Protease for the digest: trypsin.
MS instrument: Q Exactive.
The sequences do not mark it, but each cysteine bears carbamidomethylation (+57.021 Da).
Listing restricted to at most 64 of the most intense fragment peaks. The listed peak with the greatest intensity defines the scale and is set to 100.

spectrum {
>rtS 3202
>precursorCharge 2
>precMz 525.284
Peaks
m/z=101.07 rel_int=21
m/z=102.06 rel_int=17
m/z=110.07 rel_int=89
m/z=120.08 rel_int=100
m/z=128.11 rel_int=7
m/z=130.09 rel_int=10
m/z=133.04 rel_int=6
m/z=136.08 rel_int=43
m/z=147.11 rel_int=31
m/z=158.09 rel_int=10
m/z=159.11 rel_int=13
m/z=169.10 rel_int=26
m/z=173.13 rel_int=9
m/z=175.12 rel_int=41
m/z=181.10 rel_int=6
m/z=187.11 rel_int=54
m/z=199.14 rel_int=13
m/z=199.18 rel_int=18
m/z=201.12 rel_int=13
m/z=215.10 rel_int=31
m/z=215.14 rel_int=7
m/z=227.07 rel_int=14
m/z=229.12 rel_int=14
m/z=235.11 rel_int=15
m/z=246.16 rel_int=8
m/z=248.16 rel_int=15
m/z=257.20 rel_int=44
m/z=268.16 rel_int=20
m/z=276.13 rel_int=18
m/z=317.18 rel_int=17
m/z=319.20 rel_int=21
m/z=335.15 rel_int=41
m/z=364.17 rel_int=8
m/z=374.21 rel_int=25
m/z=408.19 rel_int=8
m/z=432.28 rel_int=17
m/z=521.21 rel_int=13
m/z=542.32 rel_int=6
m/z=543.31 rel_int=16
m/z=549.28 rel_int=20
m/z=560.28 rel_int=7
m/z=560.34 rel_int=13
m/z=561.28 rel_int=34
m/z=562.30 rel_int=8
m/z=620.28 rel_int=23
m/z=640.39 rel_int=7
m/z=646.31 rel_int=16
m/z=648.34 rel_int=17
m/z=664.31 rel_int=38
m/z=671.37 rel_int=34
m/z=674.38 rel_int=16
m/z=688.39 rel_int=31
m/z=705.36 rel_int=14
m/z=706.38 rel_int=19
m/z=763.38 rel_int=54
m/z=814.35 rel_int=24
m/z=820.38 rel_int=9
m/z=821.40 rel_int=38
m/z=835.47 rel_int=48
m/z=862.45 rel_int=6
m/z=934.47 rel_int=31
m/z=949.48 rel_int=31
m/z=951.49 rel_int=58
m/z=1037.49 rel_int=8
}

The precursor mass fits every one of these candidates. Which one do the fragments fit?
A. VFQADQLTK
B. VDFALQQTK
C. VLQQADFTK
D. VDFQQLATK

D fits best.

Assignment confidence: 99%
Peak annotations: 101.07 is Q immonium; 120.08 is F immonium; 130.09 is y1-NH3; 147.11 is y1; 187.11 is a2; 215.10 is b2; 248.16 is y2; 319.20 is y3; 432.28 is y4; 543.31 is y5-NH3; 560.34 is y5; 671.37 is y6-NH3; 688.39 is y6; 835.47 is y7